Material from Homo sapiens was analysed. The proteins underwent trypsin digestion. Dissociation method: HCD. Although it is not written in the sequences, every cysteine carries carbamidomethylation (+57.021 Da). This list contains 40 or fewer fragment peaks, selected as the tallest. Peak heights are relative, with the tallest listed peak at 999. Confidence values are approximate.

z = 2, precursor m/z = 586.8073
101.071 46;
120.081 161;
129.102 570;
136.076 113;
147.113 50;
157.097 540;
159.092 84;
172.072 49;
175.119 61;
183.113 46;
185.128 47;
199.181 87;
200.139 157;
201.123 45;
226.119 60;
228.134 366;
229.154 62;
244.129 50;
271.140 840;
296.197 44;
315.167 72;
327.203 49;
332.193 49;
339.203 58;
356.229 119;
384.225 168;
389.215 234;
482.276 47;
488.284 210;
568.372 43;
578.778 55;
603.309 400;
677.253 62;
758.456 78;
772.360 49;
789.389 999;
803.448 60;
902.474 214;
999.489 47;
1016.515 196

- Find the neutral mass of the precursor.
  It is 1171.600 Da, since (m/z − 1.00728) × 2 gives that value.

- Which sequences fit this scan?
  [Carbamyl]-LNIWDVGGQK
Confidence in the match: high
Lower-ranked matches: none close

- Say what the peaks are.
  147.113,y_1
332.193,y_3
389.215,y_4
488.284,y_5
603.309,y_6
789.389,y_7
902.474,y_8
1016.515,y_9
157.097,b_1
271.140,b_2
384.225,b_3
315.167,y_3-NH3
772.360,y_7-NH3
999.489,y_9-NH3
129.102,a_1
356.229,a_3
200.139,internal-NI-CO
228.134,internal-NI
101.071,imm(Q)
159.092,imm(W)

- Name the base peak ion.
  m/z 789.389, ion y_7, the last 7 residues (WDVGGQK), charge 1+.

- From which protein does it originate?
  ADP-ribosylation factor-like protein 2 (ARL2, P36404), residues 62 to 71.

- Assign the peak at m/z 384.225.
  It is b_3 at m/z 384.225: the first 3 residues (LNI), charge 1+.